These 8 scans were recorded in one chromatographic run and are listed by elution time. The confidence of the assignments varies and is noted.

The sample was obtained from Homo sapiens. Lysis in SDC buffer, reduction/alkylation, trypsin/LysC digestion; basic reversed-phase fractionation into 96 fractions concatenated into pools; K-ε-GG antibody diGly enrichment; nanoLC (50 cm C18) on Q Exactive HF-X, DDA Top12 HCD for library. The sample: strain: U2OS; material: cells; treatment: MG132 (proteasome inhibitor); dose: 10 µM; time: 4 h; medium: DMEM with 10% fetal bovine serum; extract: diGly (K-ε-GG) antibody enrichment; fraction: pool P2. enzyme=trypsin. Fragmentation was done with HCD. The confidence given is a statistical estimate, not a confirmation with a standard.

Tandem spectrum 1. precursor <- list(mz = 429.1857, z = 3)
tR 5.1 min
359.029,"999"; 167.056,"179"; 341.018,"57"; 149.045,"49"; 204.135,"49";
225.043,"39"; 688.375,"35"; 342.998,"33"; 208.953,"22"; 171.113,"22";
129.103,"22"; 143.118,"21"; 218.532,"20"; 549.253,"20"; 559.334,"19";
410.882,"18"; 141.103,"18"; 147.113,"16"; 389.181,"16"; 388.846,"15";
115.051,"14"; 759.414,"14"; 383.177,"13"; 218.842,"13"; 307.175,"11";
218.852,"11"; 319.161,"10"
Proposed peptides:
1. M[Oxidation]AEM[Oxidation]K[GG]TEDGK: high, 90%
Elemental formula: C49H84N14O22S2; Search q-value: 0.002; Protein: Vacuolar protein sorting-associated protein 26A (VPS26A, O75436); Observed mass: 1284.535 Da
Fragment ions: y2+ at 204.14, y1-H2O+ at 129.10, y5+ at 549.25, y1+ at 147.11, y3+ at 319.16

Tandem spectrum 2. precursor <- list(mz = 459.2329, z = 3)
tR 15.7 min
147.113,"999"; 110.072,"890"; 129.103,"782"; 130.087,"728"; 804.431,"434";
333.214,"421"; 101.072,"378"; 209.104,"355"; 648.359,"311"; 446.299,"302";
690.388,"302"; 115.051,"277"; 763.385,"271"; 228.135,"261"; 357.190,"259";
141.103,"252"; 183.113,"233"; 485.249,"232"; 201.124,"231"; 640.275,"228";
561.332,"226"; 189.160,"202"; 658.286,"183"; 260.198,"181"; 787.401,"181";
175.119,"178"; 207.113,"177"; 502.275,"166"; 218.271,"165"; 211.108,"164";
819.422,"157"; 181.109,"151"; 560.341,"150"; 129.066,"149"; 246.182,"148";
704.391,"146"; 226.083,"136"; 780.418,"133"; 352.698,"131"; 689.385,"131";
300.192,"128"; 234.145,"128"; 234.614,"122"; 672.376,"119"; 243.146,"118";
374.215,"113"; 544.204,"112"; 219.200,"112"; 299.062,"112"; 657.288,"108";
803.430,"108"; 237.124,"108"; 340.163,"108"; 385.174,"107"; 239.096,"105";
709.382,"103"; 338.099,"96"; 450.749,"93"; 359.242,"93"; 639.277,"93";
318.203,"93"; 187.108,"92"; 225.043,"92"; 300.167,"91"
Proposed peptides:
1. K[GG]NQQDSDLSVK: very high, 99%
Elemental formula: C55H94N18O23; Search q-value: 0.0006; Protein: tRNA (cytosine(38)-C(5))-methyltransferase (TRDMT1, O14717); Observed mass: 1374.677 Da
Fragment ions: y1+ at 147.11, y1-H2O+ at 129.10, y1-NH3+ at 130.09, y3+ at 333.21, imm. Q at 101.07, y6+ at 648.36, y4+ at 446.30, y7+ at 763.39, b2+ at 357.19, b3+ at 485.25, y5+ at 561.33, y2+ at 246.18, LSV internal at 300.19, b3-NH3++ at 234.61, b2-NH3+ at 340.16

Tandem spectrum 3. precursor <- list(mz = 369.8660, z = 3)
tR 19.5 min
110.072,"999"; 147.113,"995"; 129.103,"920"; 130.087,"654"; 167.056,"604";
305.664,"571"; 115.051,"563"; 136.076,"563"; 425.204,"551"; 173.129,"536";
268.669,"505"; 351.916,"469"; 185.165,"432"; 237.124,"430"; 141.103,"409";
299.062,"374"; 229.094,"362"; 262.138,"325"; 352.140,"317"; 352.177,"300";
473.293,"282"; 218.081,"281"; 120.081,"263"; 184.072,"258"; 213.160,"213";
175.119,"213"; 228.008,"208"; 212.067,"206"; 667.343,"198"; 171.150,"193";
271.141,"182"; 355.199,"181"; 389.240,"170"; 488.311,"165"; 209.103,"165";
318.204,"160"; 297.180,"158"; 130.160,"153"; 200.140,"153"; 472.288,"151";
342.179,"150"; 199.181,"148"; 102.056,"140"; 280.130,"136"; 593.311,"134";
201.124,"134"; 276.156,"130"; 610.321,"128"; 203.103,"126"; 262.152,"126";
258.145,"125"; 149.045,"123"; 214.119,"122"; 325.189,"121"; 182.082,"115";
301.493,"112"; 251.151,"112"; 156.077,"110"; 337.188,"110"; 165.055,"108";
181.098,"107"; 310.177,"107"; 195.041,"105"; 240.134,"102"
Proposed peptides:
1. NNLVK[GG]YDK: very high, 99%
Elemental formula: C48H78N14O16; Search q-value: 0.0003; Protein: U5 small nuclear ribonucleoprotein 200 kDa helicase (SNRNP200, O75643); Observed mass: 1106.576 Da
Fragment ions: y1+ at 147.11, y1-H2O+ at 129.10, y1-NH3+ at 130.09, imm. Y at 136.08, y3+ at 425.20, b2+ at 229.09, y2+ at 262.14, b2-NH3+ at 212.07, y4+ at 667.34, b3+ at 342.18

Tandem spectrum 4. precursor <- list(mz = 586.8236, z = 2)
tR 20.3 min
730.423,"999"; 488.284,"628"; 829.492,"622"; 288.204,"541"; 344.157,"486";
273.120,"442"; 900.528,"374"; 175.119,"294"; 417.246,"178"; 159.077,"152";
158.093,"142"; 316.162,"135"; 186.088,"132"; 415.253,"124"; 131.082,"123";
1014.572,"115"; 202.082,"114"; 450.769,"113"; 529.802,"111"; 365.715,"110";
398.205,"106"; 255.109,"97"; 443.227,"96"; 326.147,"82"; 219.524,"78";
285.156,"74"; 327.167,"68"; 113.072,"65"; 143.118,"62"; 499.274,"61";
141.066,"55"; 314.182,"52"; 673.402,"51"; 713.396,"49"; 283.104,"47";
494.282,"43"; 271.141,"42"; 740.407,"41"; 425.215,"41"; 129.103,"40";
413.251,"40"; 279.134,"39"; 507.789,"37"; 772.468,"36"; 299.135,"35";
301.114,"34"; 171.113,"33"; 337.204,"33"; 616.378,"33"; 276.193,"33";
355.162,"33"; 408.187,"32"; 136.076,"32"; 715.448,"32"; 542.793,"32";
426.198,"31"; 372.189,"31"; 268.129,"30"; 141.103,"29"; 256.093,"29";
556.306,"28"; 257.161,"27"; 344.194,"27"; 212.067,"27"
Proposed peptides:
1. ASNAVK[GG]AEIR: very high, 99%
Elemental formula: C48H85N17O17; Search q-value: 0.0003; Protein: Serine/threonine-protein phosphatase 2A 65 kDa regulatory subunit A beta isoform (PPP2R1B, P30154); Observed mass: 1171.633 Da
Fragment ions: y5+ at 730.42, y4+ at 488.28, y6+ at 829.49, y2+ at 288.20, b4+ at 344.16, b3+ at 273.12, y7+ at 900.53, y1+ at 175.12, y3+ at 417.25, b2+ at 159.08, y1-NH3+ at 158.09, a4+ at 316.16, NA internal at 186.09, y6++ at 415.25, a2+ at 131.08, y8+ at 1014.57, SN internal at 202.08, y7++ at 450.77, y5++ at 365.72, b3-H2O+ at 255.11, b5+ at 443.23, b4-H2O+ at 326.15, NAV internal at 285.16, AV-CO internal at 143.12, y8-NH3++ at 499.27, b2-H2O+ at 141.07, K[GG]A internal at 314.18, y5-NH3+ at 713.40, b5-H2O+ at 425.22, AVK[GG] internal at 413.25, y8++ at 507.79, AV internal at 171.11, y9-NH3++ at 542.79, b5-NH3+ at 426.20, SNAV internal at 372.19, b3-NH3+ at 256.09, K[GG]AEI internal at 556.31

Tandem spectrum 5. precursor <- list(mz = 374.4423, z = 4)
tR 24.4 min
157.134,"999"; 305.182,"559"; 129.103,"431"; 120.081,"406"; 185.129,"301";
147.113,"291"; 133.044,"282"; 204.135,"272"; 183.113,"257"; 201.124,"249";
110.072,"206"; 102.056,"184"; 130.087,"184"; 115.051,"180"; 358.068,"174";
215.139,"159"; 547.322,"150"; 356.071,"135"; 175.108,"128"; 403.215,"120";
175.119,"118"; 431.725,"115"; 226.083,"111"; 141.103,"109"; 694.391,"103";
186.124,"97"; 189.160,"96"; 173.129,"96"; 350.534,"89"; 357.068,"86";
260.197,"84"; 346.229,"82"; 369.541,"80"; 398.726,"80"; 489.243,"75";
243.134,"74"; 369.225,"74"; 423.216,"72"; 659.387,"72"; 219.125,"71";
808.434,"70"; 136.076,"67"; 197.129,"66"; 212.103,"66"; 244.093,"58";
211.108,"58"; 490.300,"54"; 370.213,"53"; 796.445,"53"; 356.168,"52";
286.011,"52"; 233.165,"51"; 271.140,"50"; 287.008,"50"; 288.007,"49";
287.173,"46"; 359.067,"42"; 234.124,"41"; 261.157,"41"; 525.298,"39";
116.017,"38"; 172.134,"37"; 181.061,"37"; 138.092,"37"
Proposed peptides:
1. EVC[Carbamidomethyl]PNVHEK[GG]IR: low, 60%
Observed mass: 1493.740 Da
Fragment ions: imm. C(cam) at 133.04, a2+ at 201.12, imm. H at 110.07, a1+ at 102.06, y1+ at 175.12, y8+++ at 369.54, y5++ at 398.73, y4+ at 659.39, b2-H2O+ at 211.11, y5+ at 796.45

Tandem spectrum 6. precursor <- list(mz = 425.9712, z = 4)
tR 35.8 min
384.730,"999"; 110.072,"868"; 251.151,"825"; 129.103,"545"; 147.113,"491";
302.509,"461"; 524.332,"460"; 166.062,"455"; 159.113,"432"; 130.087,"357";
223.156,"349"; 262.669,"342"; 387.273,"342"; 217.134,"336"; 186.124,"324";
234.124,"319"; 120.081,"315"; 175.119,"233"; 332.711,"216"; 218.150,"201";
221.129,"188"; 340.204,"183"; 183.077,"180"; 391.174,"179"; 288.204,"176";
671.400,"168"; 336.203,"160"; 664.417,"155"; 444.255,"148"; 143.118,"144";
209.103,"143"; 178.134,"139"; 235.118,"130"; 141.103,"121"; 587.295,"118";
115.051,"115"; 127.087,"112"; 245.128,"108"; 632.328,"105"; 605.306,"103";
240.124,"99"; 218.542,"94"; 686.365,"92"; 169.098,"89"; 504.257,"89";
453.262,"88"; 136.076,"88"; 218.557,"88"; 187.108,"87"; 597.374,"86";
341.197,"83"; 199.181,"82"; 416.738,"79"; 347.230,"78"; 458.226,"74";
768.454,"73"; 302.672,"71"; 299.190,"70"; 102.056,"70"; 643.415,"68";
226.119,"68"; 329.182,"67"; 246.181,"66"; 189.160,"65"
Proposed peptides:
1. NVTFEHVK[GG]GVEEAK: low, 60%
Observed mass: 1699.856 Da
Fragment ions: imm. H at 110.07, y1-H2O+ at 129.10, y1+ at 147.11, y1-NH3+ at 130.09, a2+ at 186.12, imm. F at 120.08, y2+ at 218.15, y6+ at 632.33, y4-H2O+ at 458.23, imm. E at 102.06, y3-H2O+ at 329.18

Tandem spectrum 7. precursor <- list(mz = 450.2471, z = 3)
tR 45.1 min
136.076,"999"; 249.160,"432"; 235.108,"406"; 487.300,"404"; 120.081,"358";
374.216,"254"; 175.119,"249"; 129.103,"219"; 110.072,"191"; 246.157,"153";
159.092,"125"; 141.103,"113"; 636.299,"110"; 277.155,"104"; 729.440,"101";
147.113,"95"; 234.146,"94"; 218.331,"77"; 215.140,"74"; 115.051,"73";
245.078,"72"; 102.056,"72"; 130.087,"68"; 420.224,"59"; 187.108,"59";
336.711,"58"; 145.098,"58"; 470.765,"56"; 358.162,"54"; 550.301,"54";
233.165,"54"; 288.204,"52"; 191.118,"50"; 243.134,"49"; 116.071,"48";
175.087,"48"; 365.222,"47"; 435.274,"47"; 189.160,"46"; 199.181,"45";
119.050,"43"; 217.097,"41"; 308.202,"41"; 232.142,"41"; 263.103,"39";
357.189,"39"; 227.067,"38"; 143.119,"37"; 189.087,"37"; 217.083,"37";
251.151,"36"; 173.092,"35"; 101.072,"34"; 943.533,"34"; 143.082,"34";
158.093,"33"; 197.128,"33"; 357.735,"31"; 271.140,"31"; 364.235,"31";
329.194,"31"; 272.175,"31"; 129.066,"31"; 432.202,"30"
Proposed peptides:
1. YLEDVK[GG]LQAR: very high, 99%
Elemental formula: C59H97N17O19; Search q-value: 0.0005; Protein: Hamartin (TSC1, Q92574); Observed mass: 1347.719 Da
Fragment ions: imm. Y at 136.08, a2+ at 249.16, y4+ at 487.30, y3+ at 374.22, y1+ at 175.12, y2+ at 246.16, b2+ at 277.16, y5+ at 729.44, LE-CO internal at 215.14, ED internal at 245.08, imm. E at 102.06, LED internal at 358.16, LE internal at 243.13, y5++ at 365.22, y3-NH3+ at 357.19, ED-H2O internal at 227.07, ED-CO internal at 217.08, imm. Q at 101.07, y7+ at 943.53, y1-NH3+ at 158.09

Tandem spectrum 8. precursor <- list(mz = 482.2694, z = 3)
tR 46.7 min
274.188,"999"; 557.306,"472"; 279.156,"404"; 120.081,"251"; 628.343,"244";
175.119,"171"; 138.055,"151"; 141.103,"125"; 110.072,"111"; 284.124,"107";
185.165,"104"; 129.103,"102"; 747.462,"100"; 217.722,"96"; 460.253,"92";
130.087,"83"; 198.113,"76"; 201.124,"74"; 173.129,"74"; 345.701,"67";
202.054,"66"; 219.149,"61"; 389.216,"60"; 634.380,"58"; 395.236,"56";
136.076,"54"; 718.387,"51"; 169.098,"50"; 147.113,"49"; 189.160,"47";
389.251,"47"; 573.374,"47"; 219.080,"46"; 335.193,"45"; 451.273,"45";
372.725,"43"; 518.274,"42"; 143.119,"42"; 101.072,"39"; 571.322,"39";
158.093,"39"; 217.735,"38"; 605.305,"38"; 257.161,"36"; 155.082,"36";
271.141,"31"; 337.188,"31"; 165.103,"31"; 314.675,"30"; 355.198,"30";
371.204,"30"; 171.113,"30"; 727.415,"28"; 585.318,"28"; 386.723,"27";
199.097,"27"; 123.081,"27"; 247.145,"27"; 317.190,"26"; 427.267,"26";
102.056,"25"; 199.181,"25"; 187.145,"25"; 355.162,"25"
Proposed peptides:
1. ISK[GG]QFVAPADVR: very high, 99%
Elemental formula: C64H105N19O19; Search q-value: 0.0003; Protein: Uncharacterized protein ZSWIM9 (ZSWIM9, Q86XI8); Observed mass: 1443.786 Da
Fragment ions: y2+ at 274.19, y5+ at 557.31, y5++ at 279.16, imm. F at 120.08, y6+ at 628.34, y1+ at 175.12, AP-CO internal at 141.10, PAD internal at 284.12, y4+ at 460.25, b2+ at 201.12, a2+ at 173.13, FV-CO internal at 219.15, y3+ at 389.22, b5+ at 718.39, AP internal at 169.10, K[GG]QF internal at 518.27, VA-CO internal at 143.12, imm. Q at 101.07, b4+ at 571.32, y1-NH3+ at 158.09, SK[GG]QF internal at 605.31, y2-NH3+ at 257.16, y6++ at 314.68, y3-H2O+ at 371.20, VA internal at 171.11, y7+ at 727.42, FV internal at 247.15, APAD internal at 355.16